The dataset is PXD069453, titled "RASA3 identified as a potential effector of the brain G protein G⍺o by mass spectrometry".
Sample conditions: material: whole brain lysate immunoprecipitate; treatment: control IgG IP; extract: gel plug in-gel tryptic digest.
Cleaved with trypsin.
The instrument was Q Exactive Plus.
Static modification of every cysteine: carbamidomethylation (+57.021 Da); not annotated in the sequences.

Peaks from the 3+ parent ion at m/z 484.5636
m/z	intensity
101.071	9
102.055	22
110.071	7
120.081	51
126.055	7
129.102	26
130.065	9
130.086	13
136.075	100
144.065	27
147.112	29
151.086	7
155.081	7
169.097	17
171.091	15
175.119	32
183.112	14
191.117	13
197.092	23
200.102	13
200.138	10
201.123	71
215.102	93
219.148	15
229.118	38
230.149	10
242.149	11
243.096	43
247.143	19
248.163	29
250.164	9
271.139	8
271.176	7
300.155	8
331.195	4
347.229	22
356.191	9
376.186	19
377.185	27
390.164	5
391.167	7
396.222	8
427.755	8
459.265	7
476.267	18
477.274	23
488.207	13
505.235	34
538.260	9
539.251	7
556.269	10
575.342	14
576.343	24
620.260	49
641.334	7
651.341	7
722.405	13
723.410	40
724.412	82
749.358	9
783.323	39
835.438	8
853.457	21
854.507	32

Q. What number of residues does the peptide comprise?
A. 12 residues in total.

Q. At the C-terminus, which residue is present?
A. R = arginine.

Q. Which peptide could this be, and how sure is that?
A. {"EALQNIYDQSDR": "near certain"}

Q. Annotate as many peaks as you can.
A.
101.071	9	imm(Q)
102.055	22	a1
110.071	7	?
120.081	51	?
126.055	7	?
129.102	26	?
130.065	9	?
130.086	13	?
136.075	100	imm(Y)
144.065	27	?
147.112	29	?
151.086	7	?
155.081	7	?
169.097	17	?
171.091	15	?
175.119	32	y1
183.112	14	?
191.117	13	?
197.092	23	?
200.102	13	?
200.138	10	?
201.123	71	?
215.102	93	?
219.148	15	?
229.118	38	?
230.149	10	?
242.149	11	?
243.096	43	?
247.143	19	?
248.163	29	?
250.164	9	?
271.139	8	?
271.176	7	?
300.155	8	?
331.195	4	?
347.229	22	?
356.191	9	int(LQN)
376.186	19	?
377.185	27	?
390.164	5	?
391.167	7	?
396.222	8	?
427.755	8	?
459.265	7	?
476.267	18	?
477.274	23	?
488.207	13	y4-NH3
505.235	34	y4
538.260	9	b5-H2O
539.251	7	?
556.269	10	b5
575.342	14	?
576.343	24	?
620.260	49	y5
641.334	7	?
651.341	7	b6-H2O
722.405	13	?
723.410	40	?
724.412	82	?
749.358	9	?
783.323	39	y6
835.438	8	?
853.457	21	?
854.507	32	?